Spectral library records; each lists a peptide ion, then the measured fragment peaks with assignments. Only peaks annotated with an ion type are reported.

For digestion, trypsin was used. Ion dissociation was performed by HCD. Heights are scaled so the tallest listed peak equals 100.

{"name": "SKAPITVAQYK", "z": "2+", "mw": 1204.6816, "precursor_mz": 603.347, "x": [129.10, 147.11, 171.11, 183.15, 198.12, 199.11, 201.12, 211.14, 216.13, 269.16, 287.17, 310.18, 451.26, 460.27, 482.30, 495.79, 509.27, 709.39, 822.48, 919.52, 990.56], "intensity": [37, 8, 5, 5, 6, 6, 4, 7, 41, 26, 38, 4, 4, 13, 5, 7, 12, 24, 8, 100, 46], "assignment": ["y1-H2O", "y1", "internal VA", "internal PI-CO", "b2-H2O", "b2-NH3", "internal TV", "internal PI", "b2", "b3-H2O", "b3", "y2", "y8-H2O++", "y8++", "internal PITVA", "y9++", "y4", "y6", "y7", "y8", "y9"]}
Estimated confidence: near certain

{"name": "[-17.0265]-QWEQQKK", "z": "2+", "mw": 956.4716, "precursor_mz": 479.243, "x": [84.08, 102.05, 129.10, 130.09, 147.11, 258.11, 270.12, 275.21, 280.11, 298.12, 321.68, 427.16, 470.73, 513.32, 514.30, 531.32, 642.36, 660.36], "intensity": [46, 54, 90, 37, 100, 21, 100, 25, 16, 67, 26, 29, 28, 25, 33, 28, 21, 59], "assignment": ["immonium K-NH3", "immonium E", "y1-H2O", "y1-NH3", "y1", "internal EQ", "a2", "y2", "b2-H2O", "b2", "y5-H2O++", "b3", "precursor-NH3++", "y4-H2O", "y4-NH3", "y4", "y5-H2O", "y5"]}
Estimated confidence: near certain

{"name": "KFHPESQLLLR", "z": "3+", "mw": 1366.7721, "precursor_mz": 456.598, "x": [110.07, 175.12, 199.11, 199.18, 227.10, 227.18, 271.18, 285.13, 288.20, 311.65, 395.22, 396.20, 401.29, 413.23, 469.28, 478.28, 514.37, 625.40, 642.42, 729.46, 854.41, 858.52, 938.53, 955.56], "intensity": [37, 52, 27, 16, 34, 34, 13, 39, 39, 18, 31, 39, 100, 49, 20, 33, 85, 26, 19, 85, 14, 20, 18, 31], "assignment": ["immonium H", "y1", "internal PE-CO", "internal LL-CO", "internal PE", "internal LL", "y2-NH3", "internal FH", "y2", "b5-NH3++", "b3-H2O", "b3-NH3", "y3", "b3", "y8-H2O++", "y8++", "y4", "y5-NH3", "y5", "y6", "b7", "y7", "y8-NH3", "y8"]}
Estimated confidence: near certain

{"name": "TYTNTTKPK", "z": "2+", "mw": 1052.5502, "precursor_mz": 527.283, "x": [129.10, 216.10, 230.15, 237.12, 244.16, 265.12, 366.17, 386.22, 395.22, 467.75, 518.28, 518.78, 574.35, 688.40, 789.45], "intensity": [8, 10, 6, 100, 16, 22, 8, 9, 10, 7, 8, 9, 13, 17, 66], "assignment": ["y1-H2O", "internal TN", "internal TK", "a2", "y2", "b2", "b3", "y7-H2O++", "y7++", "y8-H2O++", "precursor-H2O++", "precursor-H2O++ 13C", "y5", "y6", "y7"]}
Estimated confidence: near certain